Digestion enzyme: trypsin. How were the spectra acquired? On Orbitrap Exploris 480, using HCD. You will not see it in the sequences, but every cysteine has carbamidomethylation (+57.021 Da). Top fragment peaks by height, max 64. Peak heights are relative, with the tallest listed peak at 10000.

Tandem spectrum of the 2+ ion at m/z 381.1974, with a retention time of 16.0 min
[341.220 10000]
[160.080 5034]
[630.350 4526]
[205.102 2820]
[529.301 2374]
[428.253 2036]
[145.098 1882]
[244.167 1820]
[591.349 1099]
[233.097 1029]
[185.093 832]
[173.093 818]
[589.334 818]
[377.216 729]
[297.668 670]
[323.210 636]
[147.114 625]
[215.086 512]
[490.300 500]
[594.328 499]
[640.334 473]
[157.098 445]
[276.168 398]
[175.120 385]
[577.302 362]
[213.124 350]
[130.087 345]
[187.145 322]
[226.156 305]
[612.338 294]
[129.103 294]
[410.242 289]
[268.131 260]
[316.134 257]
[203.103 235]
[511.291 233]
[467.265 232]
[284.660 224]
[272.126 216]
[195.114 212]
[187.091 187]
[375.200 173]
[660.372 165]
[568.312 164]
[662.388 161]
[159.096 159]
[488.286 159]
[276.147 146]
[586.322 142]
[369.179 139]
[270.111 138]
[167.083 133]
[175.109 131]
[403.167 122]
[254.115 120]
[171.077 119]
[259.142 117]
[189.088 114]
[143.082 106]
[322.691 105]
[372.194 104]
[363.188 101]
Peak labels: y1 +K (147.114), y2 +P (244.167), y3 +P (341.220), y4 +S (428.253), y5 +T (529.301), y6 +T (630.350), b2 +MT (233.097), y1-H2O (129.103), y1-NH3 (130.087), y2-H2O (226.156), y3-H2O (323.210), y4-H2O (410.242), y5-H2O (511.291), y6-H2O (612.338), b2-H2O (215.086), b3-H2O (316.134), b4-H2O (403.167), a2 (205.102), precursor-H2O++ (372.194), internal-SP-CO (157.098), internal-SP-H2O (167.083), internal-TS-H2O (171.077), internal-TT-CO (175.109), internal-SP (185.093), internal-TS (189.088), internal-PP (195.114), internal-TT (203.103)
Proposed sequence: MTTSPPK (very strong)
Modified residues: none; Formula: C32H56N8O11S; Calculated monoisotopic mass: 760.3789 Da; Error: +1.7 ppm; Precursor neutral mass: 760.380 Da